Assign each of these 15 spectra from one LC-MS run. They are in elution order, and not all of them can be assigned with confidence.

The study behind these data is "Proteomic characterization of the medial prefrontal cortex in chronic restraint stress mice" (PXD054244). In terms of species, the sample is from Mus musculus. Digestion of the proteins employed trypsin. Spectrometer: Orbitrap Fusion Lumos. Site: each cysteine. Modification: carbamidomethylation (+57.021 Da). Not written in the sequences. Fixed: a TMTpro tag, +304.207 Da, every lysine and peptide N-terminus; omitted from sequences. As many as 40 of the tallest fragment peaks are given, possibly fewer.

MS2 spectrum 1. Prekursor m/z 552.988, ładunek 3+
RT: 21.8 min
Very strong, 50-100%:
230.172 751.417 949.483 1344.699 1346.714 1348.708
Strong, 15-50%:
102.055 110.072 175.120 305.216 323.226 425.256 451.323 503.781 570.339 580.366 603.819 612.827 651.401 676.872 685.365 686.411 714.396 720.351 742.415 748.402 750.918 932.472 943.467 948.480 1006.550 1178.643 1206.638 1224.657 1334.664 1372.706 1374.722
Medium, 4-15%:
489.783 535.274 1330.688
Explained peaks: 102.055 is imm. E | 305.216 is cleaved tag | 451.323 is y1 | 503.781 is b6(2+) | 580.366 is y2 | 603.819 is b8(2+) | 651.401 is y3 | 686.411 is b3-NH3 | 1006.550 is b6 | 1178.643 is y8-H2O | 1206.638 is b8
Possible peptides:
#1 RLESSEAEK (prob. 90%)

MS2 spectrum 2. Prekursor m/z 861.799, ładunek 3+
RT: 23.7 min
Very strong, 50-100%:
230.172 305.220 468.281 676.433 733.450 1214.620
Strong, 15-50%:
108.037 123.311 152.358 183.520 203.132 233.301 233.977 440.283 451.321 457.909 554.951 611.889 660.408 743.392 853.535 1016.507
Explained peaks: 440.283 is a1 | 451.321 is y1 | 468.281 is b1 | 611.889 is y6(2+) | 676.433 is y3 | 733.450 is y4 | 743.392 is b4
Possible peptides:
#1 YTSSSADSEEGKGPQK (prob. 90%)

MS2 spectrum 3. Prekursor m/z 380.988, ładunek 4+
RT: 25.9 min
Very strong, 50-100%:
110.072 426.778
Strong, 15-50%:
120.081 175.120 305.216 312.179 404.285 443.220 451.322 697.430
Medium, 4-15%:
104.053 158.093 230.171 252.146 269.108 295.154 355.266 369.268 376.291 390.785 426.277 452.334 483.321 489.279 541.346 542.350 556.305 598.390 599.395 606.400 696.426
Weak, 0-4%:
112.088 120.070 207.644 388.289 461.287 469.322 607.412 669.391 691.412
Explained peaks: 104.053 is imm. M | 110.072 is imm. H | 112.088 is imm. R-NH3 | 158.093 is y1-NH3 | 175.120 is y1 | 269.108 is int MH | 295.154 is y2-NH3 | 305.216 is cleaved tag | 312.179 is y2 | 369.268 is b1(2+) | 426.778 is b2(2+) | 443.220 is y3 | 483.321 is b3(2+) | 556.305 is y4 | 669.391 is y5
Possible peptides:
#1 KDILMHR (prob. 99%)

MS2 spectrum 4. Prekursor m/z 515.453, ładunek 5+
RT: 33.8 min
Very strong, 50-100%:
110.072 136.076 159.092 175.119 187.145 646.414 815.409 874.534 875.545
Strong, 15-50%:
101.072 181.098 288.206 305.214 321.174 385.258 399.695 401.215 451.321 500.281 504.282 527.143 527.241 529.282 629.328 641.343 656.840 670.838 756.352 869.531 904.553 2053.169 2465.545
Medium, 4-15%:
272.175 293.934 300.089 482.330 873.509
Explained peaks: 101.072 is imm. Q | 110.072 is imm. H | 136.076 is imm. Y | 159.092 is imm. W | 175.119 is y1 | 288.206 is y2 | 321.174 is y5(2+) | 504.282 is y4 | 527.241 is y8-NH3(2+) | 529.282 is b6(2+) | 641.343 is y5 | 670.838 is b8(2+)
Possible peptides:
#1 SQHERDPWYQWDHSELR (prob. 90%)

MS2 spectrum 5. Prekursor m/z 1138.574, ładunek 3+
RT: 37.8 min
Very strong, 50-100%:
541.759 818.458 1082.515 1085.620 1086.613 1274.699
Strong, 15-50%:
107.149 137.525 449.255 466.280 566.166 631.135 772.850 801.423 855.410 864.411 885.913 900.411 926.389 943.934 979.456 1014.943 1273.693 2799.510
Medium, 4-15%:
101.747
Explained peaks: 449.255 is y4-NH3 | 466.280 is y4 | 541.759 is b6(2+) | 801.423 is y8-NH3 | 818.458 is y8 | 864.411 is b13(2+) | 1082.515 is b6 | 1085.620 is y11 | 1273.693 is y13
Possible peptides:
#1 DRDFEDPYSGGPSASAALSTPAVPGPTPPPR (prob. 60%)

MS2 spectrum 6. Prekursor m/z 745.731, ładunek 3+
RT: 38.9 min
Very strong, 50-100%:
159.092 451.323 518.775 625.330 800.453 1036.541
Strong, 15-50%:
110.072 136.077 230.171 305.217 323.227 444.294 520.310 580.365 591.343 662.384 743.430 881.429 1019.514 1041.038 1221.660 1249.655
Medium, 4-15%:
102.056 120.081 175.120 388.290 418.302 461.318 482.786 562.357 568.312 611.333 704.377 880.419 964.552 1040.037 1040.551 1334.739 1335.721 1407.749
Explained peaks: 102.056 is imm. E | 120.081 is imm. F | 136.077 is imm. Y | 159.092 is imm. W | 305.217 is cleaved tag | 451.323 is y1 | 461.318 is b1 | 518.775 is b6(2+) | 562.357 is y2-H2O | 568.312 is b7(2+) | 580.365 is y2 | 625.330 is b8(2+) | 743.430 is y3 | 800.453 is y4 | 1019.514 is b6-NH3 | 1036.541 is b6 | 1221.660 is a8 | 1249.655 is b8
Possible peptides:
#1 RPFSEDVNWGYEK (prob. 99%)

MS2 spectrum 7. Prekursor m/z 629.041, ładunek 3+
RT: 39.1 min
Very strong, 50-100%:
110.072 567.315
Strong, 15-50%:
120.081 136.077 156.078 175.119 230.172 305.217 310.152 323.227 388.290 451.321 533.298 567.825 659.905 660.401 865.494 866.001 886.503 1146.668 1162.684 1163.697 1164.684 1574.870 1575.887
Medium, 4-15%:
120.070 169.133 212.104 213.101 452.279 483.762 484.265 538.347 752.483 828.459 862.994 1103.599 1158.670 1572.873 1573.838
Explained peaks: 120.081 is imm. F | 305.217 is cleaved tag | 451.321 is y1 | 452.279 is b1 | 538.347 is y2 | 567.315 is b2 | 659.905 is y9(2+) | 660.401 is y9(2+) iso1 | 752.483 is y4
Possible peptides:
#1 FDPVRVDITSK (prob. 99%)

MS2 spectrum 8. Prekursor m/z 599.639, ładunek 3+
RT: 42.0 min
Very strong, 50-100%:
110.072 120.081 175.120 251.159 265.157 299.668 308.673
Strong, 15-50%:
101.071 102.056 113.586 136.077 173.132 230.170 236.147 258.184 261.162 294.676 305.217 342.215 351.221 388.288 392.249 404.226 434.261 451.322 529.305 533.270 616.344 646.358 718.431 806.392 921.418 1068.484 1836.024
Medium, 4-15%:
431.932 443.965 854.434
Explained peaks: 102.056 is imm. E | 110.072 is imm. H | 120.081 is imm. F | 175.120 is y1 | 261.162 is int IF | 265.157 is b2(2+) | 299.668 is b3-H2O(2+) | 305.217 is cleaved tag | 308.673 is b3(2+) | 392.249 is b1 | 404.226 is y4 | 529.305 is b2 | 533.270 is y5 | 616.344 is b3 | 646.358 is y6 | 806.392 is y7 | 921.418 is y8 | 1068.484 is y9
Possible peptides:
#1 SHSIFDCLESAAR (prob. 99%)

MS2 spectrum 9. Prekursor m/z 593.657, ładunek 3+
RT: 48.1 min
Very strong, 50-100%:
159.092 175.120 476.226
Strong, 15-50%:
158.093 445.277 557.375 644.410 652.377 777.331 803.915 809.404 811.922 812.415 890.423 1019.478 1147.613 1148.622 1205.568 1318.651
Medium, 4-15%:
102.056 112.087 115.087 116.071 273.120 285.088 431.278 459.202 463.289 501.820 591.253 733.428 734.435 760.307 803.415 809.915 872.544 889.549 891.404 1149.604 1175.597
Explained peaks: 102.056 is imm. E | 112.087 is imm. R-NH3 | 158.093 is y1-NH3 | 159.092 is imm. W | 175.120 is y1 | 273.120 is y2-NH3 | 445.277 is b5(2+) | 459.202 is y3-NH3 | 476.226 is y3 | 501.820 is b6(2+) | 557.375 is b2-NH3 | 591.253 is y4 | 644.410 is b3-NH3 | 652.377 is b8(2+) | 760.307 is y5-NH3 | 777.331 is y5 | 889.549 is b5 | 890.423 is y6 | 1019.478 is y7 | 1205.568 is y9 | 1318.651 is y10
Possible peptides:
#1 RLSVEIWDWDR (prob. 99%)

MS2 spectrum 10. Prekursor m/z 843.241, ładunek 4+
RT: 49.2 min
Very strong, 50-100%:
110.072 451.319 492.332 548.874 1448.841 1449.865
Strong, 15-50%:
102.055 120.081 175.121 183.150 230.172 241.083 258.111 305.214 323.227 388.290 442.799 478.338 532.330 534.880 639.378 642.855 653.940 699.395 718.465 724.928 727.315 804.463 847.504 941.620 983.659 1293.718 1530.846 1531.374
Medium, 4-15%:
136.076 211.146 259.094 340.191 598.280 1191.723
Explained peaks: 102.055 is imm. E | 120.081 is imm. F | 175.121 is y1 | 183.150 is int IP-CO | 211.146 is int IP | 241.083 is int EE-H2O | 259.094 is int EE | 305.214 is cleaved tag | 340.191 is int PLE | 442.799 is b2(2+) | 492.332 is b3(2+) | 532.330 is y4 | 548.874 is b4(2+) | 653.940 is b6(2+) | 718.465 is b7(2+) | 724.928 is y10(2+) | 727.315 is int PLEEEE | 847.504 is b9(2+) | 983.659 is b3 | 1448.841 is y10
Possible peptides:
#1 KFVIPLEEEEVPCAGVKPLFR (prob. 90%)

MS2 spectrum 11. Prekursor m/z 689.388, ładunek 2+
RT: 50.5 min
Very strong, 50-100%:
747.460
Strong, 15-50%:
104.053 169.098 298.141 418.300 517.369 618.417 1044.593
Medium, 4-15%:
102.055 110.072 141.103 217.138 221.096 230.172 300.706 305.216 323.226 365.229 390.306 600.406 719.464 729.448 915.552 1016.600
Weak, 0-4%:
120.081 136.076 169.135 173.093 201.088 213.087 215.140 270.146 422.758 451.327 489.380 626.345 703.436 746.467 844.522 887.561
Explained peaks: 102.055 is imm. E | 104.053 is imm. M | 141.103 is int PA-CO | 169.098 is int PA | 173.093 is int AE-CO | 201.088 is int AE | 221.096 is y2 | 298.141 is int EPA | 305.216 is cleaved tag | 390.306 is a1 | 418.300 is b1 | 517.369 is b2 | 600.406 is b3-H2O | 618.417 is b3 | 719.464 is a4 | 729.448 is b4-H2O | 747.460 is b4 | 844.522 is b5 | 887.561 is a6 | 915.552 is b6 | 1016.600 is a7 | 1044.593 is b7
Possible peptides:
#1 LVTEPAEIMA (prob. 99%)

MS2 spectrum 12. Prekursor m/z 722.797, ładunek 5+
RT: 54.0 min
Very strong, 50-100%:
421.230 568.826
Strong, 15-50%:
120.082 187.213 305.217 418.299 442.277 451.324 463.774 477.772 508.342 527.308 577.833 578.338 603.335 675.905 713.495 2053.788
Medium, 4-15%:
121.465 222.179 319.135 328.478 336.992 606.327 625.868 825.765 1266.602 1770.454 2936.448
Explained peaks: 120.082 is imm. F | 305.217 is cleaved tag | 421.230 is b5(2+) | 442.277 is b1 | 477.772 is b6(2+) | 527.308 is b7(2+) | 568.826 is b8-H2O(2+) | 577.833 is b8(2+) | 578.338 is b8(2+) iso1 | 603.335 is y5 | 625.868 is b9-NH3(2+) | 675.905 is y9(2+)
Possible peptides:
#1 HIGNDIVTIVFQEGEESSPAFKPSMIR (prob. 90%)

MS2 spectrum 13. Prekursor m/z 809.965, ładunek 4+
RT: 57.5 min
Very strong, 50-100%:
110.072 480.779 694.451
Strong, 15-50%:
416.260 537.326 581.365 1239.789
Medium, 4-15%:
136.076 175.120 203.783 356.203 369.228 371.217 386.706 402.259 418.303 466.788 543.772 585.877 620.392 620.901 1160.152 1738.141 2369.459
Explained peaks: 110.072 is imm. H | 136.076 is imm. Y | 175.120 is y1 | 369.228 is y3 | 416.260 is b4(2+) | 418.303 is b1 | 480.779 is b5(2+) | 537.326 is b6(2+) | 581.365 is b2 | 620.392 is y8(2+) | 694.451 is b3 | 1239.789 is y8
Possible peptides:
#1 LYLHELLEGSDIYFPEIVKPPR (prob. 90%)

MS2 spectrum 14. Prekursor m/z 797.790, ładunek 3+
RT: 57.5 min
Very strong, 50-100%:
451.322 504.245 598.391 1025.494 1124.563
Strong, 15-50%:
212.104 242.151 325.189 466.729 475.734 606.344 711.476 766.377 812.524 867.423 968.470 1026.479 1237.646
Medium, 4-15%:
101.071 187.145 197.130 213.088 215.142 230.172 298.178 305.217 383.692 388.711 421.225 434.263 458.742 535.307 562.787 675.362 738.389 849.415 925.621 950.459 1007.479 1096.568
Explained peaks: 101.071 is imm. Q | 187.145 is int TL-CO | 197.130 is int TL-H2O | 215.142 is int TL | 242.151 is int LQ | 305.217 is cleaved tag | 434.263 is b1 | 451.322 is y1 | 535.307 is b2 | 598.391 is y2 | 606.344 is b3 | 711.476 is y3 | 766.377 is b4 | 812.524 is y4 | 849.415 is b5-H2O | 867.423 is b5 | 950.459 is b6-H2O | 968.470 is b6 | 1007.479 is b7-H2O | 1025.494 is b7 | 1096.568 is a8 | 1124.563 is b8 | 1237.646 is b9
Possible peptides:
#1 ETACTTGVLQTLTLFK (prob. 99%)

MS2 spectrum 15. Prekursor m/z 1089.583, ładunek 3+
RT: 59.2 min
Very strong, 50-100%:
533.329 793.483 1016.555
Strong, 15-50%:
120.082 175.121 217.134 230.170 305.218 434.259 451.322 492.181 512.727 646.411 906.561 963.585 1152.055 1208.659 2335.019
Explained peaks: 120.082 is imm. F | 175.121 is y1 | 305.218 is cleaved tag | 434.259 is b1 | 533.329 is b2 | 646.411 is b3 | 793.483 is b4 | 906.561 is b5 | 963.585 is b6 | 1016.555 is y9 | 1208.659 is b8
Possible peptides:
#1 EVLFLGMNPGPFGMAQTGVPFGEVNVVR (prob. 90%)